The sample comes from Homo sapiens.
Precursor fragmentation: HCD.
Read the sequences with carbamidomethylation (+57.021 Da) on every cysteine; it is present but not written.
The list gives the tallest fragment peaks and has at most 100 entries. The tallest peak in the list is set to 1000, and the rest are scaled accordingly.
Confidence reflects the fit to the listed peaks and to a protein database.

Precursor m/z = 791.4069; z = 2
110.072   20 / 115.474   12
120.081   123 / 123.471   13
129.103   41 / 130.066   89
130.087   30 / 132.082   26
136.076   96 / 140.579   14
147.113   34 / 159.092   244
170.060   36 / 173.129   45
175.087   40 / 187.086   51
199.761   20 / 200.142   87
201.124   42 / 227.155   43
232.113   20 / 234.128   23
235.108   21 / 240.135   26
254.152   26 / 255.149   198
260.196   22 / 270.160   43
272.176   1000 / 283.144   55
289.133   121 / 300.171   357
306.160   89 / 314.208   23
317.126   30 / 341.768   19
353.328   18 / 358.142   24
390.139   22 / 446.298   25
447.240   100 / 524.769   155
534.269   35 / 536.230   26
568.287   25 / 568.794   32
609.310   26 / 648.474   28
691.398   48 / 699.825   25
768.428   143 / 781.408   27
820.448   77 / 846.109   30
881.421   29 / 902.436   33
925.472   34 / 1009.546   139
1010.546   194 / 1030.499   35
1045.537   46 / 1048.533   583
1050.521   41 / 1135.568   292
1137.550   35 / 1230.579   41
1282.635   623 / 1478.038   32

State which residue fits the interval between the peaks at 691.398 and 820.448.
The gap equals 129.050 and corresponds to glutamate (E), which has a residue mass of 129.043.

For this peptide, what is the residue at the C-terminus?
That is lysine (K).

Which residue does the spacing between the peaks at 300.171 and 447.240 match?
A gap of 147.069 fits phenylalanine (F), residue mass 147.068.

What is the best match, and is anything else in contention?
WIFSPMESASSVLK, very high

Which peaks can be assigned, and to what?
147.113 -> y1, 260.196 -> y2, 446.298 -> y4, 691.398 -> y7, 820.448 -> y8, 1048.533 -> y10, 524.769 -> y10^2, 1135.568 -> y11, 568.287 -> y11^2, 1282.635 -> y12, 300.171 -> b2, 447.240 -> b3, 534.269 -> b4, 129.103 -> y1-H2O, 130.087 -> y1-NH3, 272.176 -> a2, 235.108 -> int(FS), 358.142 -> int(PME), 120.081 -> imm. F, 159.092 -> imm. W, 568.794 -> y11^2+i

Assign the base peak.
What appears at m/z 272.176 is a2, namely the first 2 residues (WI), charge 1+, minus CO.

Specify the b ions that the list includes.
b2, b3 and b4.

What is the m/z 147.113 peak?
The peak at m/z 147.113 is y1: the last residue (K), charge 1+.